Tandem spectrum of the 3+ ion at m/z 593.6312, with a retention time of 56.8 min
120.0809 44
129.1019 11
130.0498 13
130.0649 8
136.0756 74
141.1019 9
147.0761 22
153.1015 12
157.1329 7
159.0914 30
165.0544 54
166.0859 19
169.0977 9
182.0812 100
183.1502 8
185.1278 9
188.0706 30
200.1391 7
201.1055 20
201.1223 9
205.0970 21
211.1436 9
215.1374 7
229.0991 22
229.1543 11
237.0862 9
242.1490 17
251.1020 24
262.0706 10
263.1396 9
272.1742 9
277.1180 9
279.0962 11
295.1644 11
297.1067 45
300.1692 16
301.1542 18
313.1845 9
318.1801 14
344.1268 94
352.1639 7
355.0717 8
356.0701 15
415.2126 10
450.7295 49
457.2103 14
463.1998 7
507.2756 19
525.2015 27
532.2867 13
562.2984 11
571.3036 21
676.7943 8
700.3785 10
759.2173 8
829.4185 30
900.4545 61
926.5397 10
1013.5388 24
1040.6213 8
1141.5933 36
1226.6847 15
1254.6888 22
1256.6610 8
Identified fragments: imm. F (120.0809); imm. Y (136.0756); int. PA-28 (141.1019); int. AL-28 (157.1329); int. PA (169.0977); y1 (182.0812); int. LP-28 (183.1502); int. AL (185.1278); int. PM-28 (201.1055); int. LP (211.1436); int. PM (229.0991); int. LQ (242.1490); y2-18 (279.0962); y2 (297.1067); int. ALQ (313.1845); int. PMD (344.1268); b7^2 (415.2126); b8^2 (450.7295); int. LPMD (457.2103); b9^2 (507.2756); y4 (525.2015); b4 (532.2867); b10-18^2 (562.2984); b10^2 (571.3036); b6 (700.3785); b7 (829.4185); b8 (900.4545); b9 (1013.5388); b10 (1141.5933); a11 (1226.6847); b11 (1254.6888)
Candidate peptides:
1) FLRDPAEALQLPMDY (high)
Modified residues: none; Chemical formula: C81H123N19O24S; Monoisotopic mass: 1777.8709 Da; Precursor error: +0.5 ppm; Intensity explained: 65%; Source protein: Phenylalanine--tRNA ligase alpha subunit (FARSA, Q9Y285); Location: 278-292; Residues whose order the peaks leave open: F1-D4, P5-A6, P12-M13

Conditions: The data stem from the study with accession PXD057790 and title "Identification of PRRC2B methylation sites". Sample from Homo sapiens. The sample: strain: HEK 293T; extract: chymotrypsin digest. Digestion was done with chymotrypsin. The measurements used Q Exactive as the mass spectrometer and HCD for fragmentation.